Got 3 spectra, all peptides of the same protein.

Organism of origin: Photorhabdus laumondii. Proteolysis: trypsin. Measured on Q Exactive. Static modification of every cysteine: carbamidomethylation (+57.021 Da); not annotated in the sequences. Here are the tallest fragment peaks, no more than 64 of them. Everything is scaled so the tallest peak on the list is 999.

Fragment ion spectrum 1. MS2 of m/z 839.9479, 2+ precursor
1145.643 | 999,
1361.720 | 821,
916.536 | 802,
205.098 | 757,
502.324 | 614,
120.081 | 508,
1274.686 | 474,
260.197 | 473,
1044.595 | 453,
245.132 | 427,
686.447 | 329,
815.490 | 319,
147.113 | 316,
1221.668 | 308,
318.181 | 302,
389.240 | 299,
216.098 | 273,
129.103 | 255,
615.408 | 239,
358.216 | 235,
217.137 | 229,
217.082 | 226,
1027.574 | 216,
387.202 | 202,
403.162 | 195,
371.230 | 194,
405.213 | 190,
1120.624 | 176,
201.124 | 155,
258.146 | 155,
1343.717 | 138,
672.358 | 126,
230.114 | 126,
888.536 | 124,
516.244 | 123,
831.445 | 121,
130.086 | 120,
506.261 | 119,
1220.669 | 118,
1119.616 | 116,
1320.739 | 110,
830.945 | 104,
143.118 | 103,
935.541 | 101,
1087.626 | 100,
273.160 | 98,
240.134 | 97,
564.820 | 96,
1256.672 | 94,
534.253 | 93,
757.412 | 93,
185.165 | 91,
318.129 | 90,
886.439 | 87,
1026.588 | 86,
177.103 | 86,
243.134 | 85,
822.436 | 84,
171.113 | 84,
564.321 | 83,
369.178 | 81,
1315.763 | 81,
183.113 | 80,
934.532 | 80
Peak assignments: y1 +K = 147.11, y2 +L = 260.20, y3 +E = 389.24, y4 +L = 502.32, y5 +I = 615.41, y6 +A = 686.45, y7 +E = 815.49, y8 +T = 916.54, y9 +Q = 1044.60, y10 +T = 1145.64, y11 +E = 1274.69, y12 +S = 1361.72, b2 +FG = 205.10, b3 +L = 318.18, b4 +S = 405.21, b5 +E = 534.25, y1-H2O = 129.10, y1-NH3 = 130.09, y3-H2O = 371.23, y9-H2O = 1026.59, y9-NH3 = 1027.57, y10-H2O^2+ = 564.32, y11-H2O = 1256.67, y12-H2O = 1343.72, y12-H2O^2+ = 672.36, y14-H2O^2+ = 757.41, b4-H2O = 387.20, b5-H2O = 516.24, a2 = 177.10, a5 = 506.26, precursor-H2O^2+ = 830.95, internal-GL-CO = 143.12, internal-GL = 171.11, internal-LS-H2O = 183.11, internal-LS = 201.12, internal-SE = 217.08, internal-TQ = 230.11, internal-GLS-H2O = 240.13, internal-LE = 243.13, internal-GLS = 258.15, internal-SET = 318.13, immonium F = 120.08, y10-H2O^2+ 13C = 564.82, precursor-H2O^2+ 13C = 831.45
Peptide call: FGLSETQTEAILELK
Confidence: high

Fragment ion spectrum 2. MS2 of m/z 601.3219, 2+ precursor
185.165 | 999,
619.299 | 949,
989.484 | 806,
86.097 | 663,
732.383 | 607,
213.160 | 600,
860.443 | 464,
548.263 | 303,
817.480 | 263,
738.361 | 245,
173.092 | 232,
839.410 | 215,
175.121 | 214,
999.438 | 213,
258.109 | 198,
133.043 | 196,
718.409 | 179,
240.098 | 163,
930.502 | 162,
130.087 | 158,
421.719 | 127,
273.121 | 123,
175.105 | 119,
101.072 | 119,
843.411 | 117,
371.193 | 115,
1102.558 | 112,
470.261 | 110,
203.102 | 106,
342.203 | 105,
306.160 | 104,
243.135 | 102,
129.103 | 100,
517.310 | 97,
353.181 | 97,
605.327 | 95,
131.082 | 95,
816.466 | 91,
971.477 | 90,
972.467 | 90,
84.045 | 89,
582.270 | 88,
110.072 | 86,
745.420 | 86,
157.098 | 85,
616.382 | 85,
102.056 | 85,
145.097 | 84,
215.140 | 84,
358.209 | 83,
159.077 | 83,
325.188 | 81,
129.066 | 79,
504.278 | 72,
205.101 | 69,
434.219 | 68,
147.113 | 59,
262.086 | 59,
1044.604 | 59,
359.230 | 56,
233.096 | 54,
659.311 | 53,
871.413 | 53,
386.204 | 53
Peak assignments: y1 +R = 175.12, y2 +M = 306.16, y3 +Q = 434.22, y4 +N = 548.26, y5 +A = 619.30, y6 +I = 732.38, y7 +Q = 860.44, y8 +E = 989.48, b2 +VL = 213.16, b3 +E = 342.20, b4 +Q = 470.26, y7-NH3 = 843.41, y8-H2O = 971.48, y8-NH3 = 972.47, a2 = 185.17, internal-LE-CO = 215.14, internal-EQ-H2O = 240.10, internal-LE = 243.14, internal-EQ = 258.11, internal-LEQ-H2O = 353.18, internal-LEQ = 371.19, immonium E-H2O = 84.05, immonium L/I = 86.10, immonium Q = 101.07, immonium E = 102.06
Peptide call: VLEQIANQMR
Confidence: high
Probably mixed in: TTCTGVEMFR, 2+, precursor 601.27. Ions: b2 = 203.10, y4 = 582.27, y6 = 738.36, y7 = 839.41, y8 = 999.44

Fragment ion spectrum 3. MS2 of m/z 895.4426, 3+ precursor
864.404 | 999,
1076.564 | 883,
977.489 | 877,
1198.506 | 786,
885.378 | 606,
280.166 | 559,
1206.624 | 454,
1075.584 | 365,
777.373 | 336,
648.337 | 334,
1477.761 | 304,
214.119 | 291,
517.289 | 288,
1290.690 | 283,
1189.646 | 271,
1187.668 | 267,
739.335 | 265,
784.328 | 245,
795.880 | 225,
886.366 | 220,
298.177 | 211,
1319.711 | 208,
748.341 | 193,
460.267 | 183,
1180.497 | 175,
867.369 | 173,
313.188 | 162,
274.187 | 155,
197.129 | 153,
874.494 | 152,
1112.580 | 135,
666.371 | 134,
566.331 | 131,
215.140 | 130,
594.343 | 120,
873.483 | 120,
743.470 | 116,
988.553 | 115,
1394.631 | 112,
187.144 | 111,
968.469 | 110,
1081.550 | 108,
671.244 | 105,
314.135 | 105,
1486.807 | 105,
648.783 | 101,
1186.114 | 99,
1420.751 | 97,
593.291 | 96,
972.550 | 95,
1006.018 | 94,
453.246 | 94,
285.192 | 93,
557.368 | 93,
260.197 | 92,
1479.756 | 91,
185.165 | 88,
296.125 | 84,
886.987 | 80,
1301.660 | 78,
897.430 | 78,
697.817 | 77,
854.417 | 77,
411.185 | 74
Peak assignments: y2 +VR = 274.19, y3 +W = 460.27, y4 +G = 517.29, y6 +EM = 777.37, y7 +S = 864.40, y8 +L = 977.49, y9 +V = 1076.56, y10 +I = 1189.65, y11 +T = 1290.69, y13 +PV = 1486.81, b6 = 671.24, b7 +I = 784.33, b8 +T = 885.38, b11 +PSE = 1198.51, b13 +PV = 1394.63, b13^2+ = 697.82, b14^2+ +T = 748.34, b16^2+ +IV = 854.42, b8-H2O = 867.37, b11-H2O = 1180.50, b14-H2O^2+ = 739.34, b15-H2O^2+ = 795.88, internal-IT-CO = 187.14, internal-PV = 197.13, internal-IT = 215.14, internal-PVT-H2O = 280.17, internal-PSE-H2O = 296.13, internal-PVT = 298.18, internal-PSE = 314.14, internal-PSEP = 411.19, b8 13C = 886.37
Peptide call: AMSEHDITPSEPVTIVLSEMGWVR
Confidence: high
Probably mixed in: GGVVGTLMSNMGLELALK, 2+, precursor 895.48. Ions: b3 = 214.12, y2 = 260.20, b4 = 313.19, y7 = 743.47, y9 = 988.55, y10 = 1075.58, y11 = 1206.62, y12 = 1319.71, y13 = 1420.75, y14 = 1477.76

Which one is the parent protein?
DNA topoisomerase 4 subunit A (parC, A0A6L9JR24).

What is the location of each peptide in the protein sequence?
VLEQIANQMR (270-279), FGLSETQTEAILELK (411-425), AMSEHDITPSEPVTIVLSEMGWVR (492-515).

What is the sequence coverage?
6% coverage, from 49 of 755 residues.